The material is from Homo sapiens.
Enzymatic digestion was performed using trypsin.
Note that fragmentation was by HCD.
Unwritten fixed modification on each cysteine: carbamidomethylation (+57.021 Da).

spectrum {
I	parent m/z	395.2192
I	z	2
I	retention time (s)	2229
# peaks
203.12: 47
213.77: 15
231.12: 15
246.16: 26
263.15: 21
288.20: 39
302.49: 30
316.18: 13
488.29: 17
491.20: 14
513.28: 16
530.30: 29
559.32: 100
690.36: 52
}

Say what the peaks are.
203.12 = a2 | 231.12 = b2 | 246.16 = y2 | 559.32 = y5 | 690.36 = y6

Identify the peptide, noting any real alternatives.
VMALEAR
Posterior probability: 99%

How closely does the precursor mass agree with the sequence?
The theoretical m/z is 395.2180, which gives an error of +3.0 ppm.

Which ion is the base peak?
The signal at m/z 559.32 is annotated y5: the last 5 residues (ALEAR), charge 1+.

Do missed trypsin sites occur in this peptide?
It has none.